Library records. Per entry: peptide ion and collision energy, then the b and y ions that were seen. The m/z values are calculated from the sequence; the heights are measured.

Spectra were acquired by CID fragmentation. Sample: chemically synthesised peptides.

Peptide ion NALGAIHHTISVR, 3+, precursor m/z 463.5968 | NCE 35
137.597;1 y2^2
175.119;5 y1
181.113;1 y3^2
186.087;122 b2
274.187;4 y2
288.179;2 y5^2
299.171;210 b3
339.190;6 b7^2
356.709;44 y6^2
361.219;20 y3
407.720;11 b8^2
425.238;1 y7^2
427.230;19 b5
458.243;2 b9^2
474.303;15 y4
481.780;63 y8^2
514.785;8 b10^2
517.299;88 y9^2
540.314;6 b6
545.809;9 y10^2
558.301;3 b11^2
575.351;22 y5
602.352;999 y11^2
607.836;15 b12^2
637.870;75 y12^2
677.373;9 b7
712.410;21 y6
814.432;4 b8
849.469;6 y7
915.480;1 b9
962.553;1 y8
1033.590;1 y9

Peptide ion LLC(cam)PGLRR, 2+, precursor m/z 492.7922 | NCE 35
175.119;117 y1
227.175;43 b2
251.166;13 y4^2
299.693;78 y5^2
331.220;37 y2
379.708;221 y6^2
387.206;67 b3
436.250;82 y7^2
444.304;18 y3
484.259;999 b4
501.326;9 y4
541.280;3 b5
598.378;168 y5
654.364;8 b6
758.409;34 y6
810.465;108 b7
871.493;4 y7

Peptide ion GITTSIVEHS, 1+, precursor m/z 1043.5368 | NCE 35
372.151;37 y3
373.208;5 b4
460.240;12 b5
471.220;144 y4
573.324;34 b6
584.304;35 y5
671.336;76 y6
672.393;56 b7
772.384;52 y7
801.435;93 b8
873.431;113 y8
938.494;999 b9
986.515;3 y9

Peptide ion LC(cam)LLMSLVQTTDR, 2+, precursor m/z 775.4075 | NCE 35
274.122;154 b2
290.146;73 y2
360.188;6 y6^2
387.206;349 b3
391.194;136 y3
460.246;7 y8^2
492.241;494 y4
500.290;187 b4
525.766;8 y9^2
582.308;14 y10^2
620.300;746 y5
631.331;324 b5
638.850;50 y11^2
718.363;150 b6
718.865;150 y12^2
719.368;999 y6
831.447;286 b7
832.452;405 y7
919.484;936 y8
930.515;319 b8
1050.525;707 y9
1058.574;216 b9
1159.621;71 b10
1163.609;324 y10
1260.669;44 b11
1276.693;314 y11
1375.696;29 b12
1436.724;1 y12

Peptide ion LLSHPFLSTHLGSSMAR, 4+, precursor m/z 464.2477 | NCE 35
175.119;4 y1
189.102;1 y3^2
226.137;4 b4^2
227.175;47 b2
232.618;1 y4^2
246.156;3 y2
276.134;1 y5^2
314.207;1 b3
320.496;3 y9^3
348.197;5 b6^2
349.506;2 y10^3
361.187;12 y7^2
377.197;4 y3
378.542;13 b10^3
416.236;20 b11^3
429.716;5 y8^2
435.243;12 b12^3
436.224;5 y12^3
448.255;1 b8^2
451.266;22 b4
468.575;7 y13^3
480.240;2 y9^2
493.265;1 b14^3
514.261;23 y14^3
523.756;24 y10^2
543.272;999 y15^3
548.319;1 b5
551.261;7 y5
567.309;25 b10^2
580.966;339 y16^3
608.282;42 y6
652.362;1 b12^2
653.832;22 y12^2
695.388;4 b6
702.359;136 y13^2
721.366;13 y7
739.394;2 b14^2
770.888;2 y14^2
804.914;1 b15^2
808.472;1 b7
840.432;1 b16^2
858.425;1 y8
870.946;1 y16^2
959.473;1 y9
996.551;1 b9
1046.505;1 y10
1159.589;1 y11

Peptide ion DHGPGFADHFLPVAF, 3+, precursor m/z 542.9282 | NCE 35
166.086;92 y1
237.123;72 y2
253.093;3 b2
306.132;1 b6^2
310.115;1 b3
336.192;1 y3
399.164;2 b8^2
407.167;1 b4
415.732;1 y7^2
433.245;81 y4
464.189;12 b5
473.245;3 y8^2
508.764;8 y9^2
582.298;1 y10^2
597.770;133 b11^2
610.809;1 y11^2
611.257;2 b6
646.296;6 b12^2
659.335;1 y12^2
682.294;10 b7
687.846;2 y13^2
693.397;2 y6
695.831;369 b13^2
731.349;999 b14^2
756.375;1 y14^2
797.321;1 b8
830.456;1 y7
934.380;1 b9
945.483;1 y8
1016.520;1 y9
1081.449;1 b10
1194.533;5 b11

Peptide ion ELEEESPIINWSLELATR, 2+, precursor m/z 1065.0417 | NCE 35
347.204;56 y3
372.177;18 b3
460.288;109 y4
501.219;28 b4
545.288;1 y9^2
589.330;127 y5
630.262;55 b5
658.372;1 y11^2
702.414;111 y6
706.898;52 y12^2
717.294;138 b6
789.446;355 y7
814.346;14 b7
879.457;35 y15^2
927.431;132 b8
975.526;291 y8
1000.520;3 y17^2
1040.515;290 b9
1089.569;824 y9
1154.558;82 b10
1202.653;373 y10
1315.737;43 y11
1340.637;108 b11
1412.790;999 y12
1427.669;37 b12
1499.822;413 y13
1540.753;48 b13
1628.864;86 y14
1669.796;49 b14
1757.907;35 y15
1782.880;67 b15
1853.917;41 b16
1886.949;3 y16
1954.964;23 b17

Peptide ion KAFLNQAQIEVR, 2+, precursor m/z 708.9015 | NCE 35
200.139;15 b2
274.187;300 y2
347.208;86 b3
358.208;6 y6^2
387.219;54 b7^2
403.230;227 y3
451.248;51 b8^2
460.292;281 b4
479.259;46 y8^2
507.790;32 b9^2
516.314;262 y4
572.311;93 b10^2
574.335;130 b5
609.336;328 y10^2
644.373;467 y5
644.854;467 y11^2
702.393;79 b6
715.410;274 y6
773.430;108 b7
843.468;549 y7
901.489;51 b8
957.511;999 y8
1014.573;156 b9
1070.595;393 y9
1143.616;278 b10
1217.664;506 y10
1242.684;201 b11
1288.701;317 y11

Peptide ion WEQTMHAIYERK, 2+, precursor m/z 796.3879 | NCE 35
303.214;61 y2
316.129;66 b2
390.224;22 y6^2
407.171;20 b6^2
432.257;75 y3
444.188;81 b3
499.232;17 b8^2
524.274;28 y8^2
545.235;44 b4
574.798;92 y9^2
580.763;45 b9^2
595.320;272 y4
638.827;245 y10^2
645.285;19 b10^2
676.276;39 b5
703.348;119 y11^2
708.404;304 y5
723.335;376 b11^2
779.441;999 y6
813.335;121 b6
884.372;153 b7
916.500;424 y7
997.456;213 b8
1047.540;139 y8
1148.588;200 y9
1160.519;75 b9
1276.647;60 y10
1289.562;68 b10
1445.663;9 b11

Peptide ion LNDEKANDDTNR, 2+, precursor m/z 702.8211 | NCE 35
228.134;58 b2
336.172;18 b6^2
343.161;120 b3
367.657;11 y6^2
390.210;301 y3
393.193;18 b7^2
467.223;47 y8^2
472.204;161 b4
505.237;825 y4
508.220;37 b9^2
531.744;233 y9^2
558.744;36 b10^2
589.258;145 y10^2
600.299;65 b5
620.263;270 y5
646.279;356 y11^2
671.336;314 b6
734.306;481 y6
785.379;58 b7
805.344;999 y7
900.406;259 b8
933.438;408 y8
1015.433;196 b9
1062.481;170 y9
1116.480;27 b10
1177.508;74 y10
1230.523;46 b11

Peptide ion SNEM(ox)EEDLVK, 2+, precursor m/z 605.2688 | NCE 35
202.082;240 b2
246.181;228 y2
302.171;1 y5^2
331.125;188 b3
359.265;256 y3
440.210;63 y7^2
474.292;498 y4
478.160;197 b4
504.731;601 y8^2
561.753;316 y9^2
732.377;767 y6
736.245;161 b6
851.272;159 b7
879.413;999 y7
964.356;211 b8
1008.455;911 y8
1063.425;627 b9
1122.498;3 y9

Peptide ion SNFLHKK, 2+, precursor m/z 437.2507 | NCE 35
147.113;227 y1
202.082;659 b2
263.179;17 y4^2
275.208;254 y2
300.150;10 b5^2
336.713;212 y5^2
349.151;457 b3
364.198;83 b6^2
393.735;258 y6^2
412.267;510 y3
462.235;64 b4
525.351;643 y4
599.294;432 b5
672.419;999 y5
727.389;646 b6
786.462;16 y6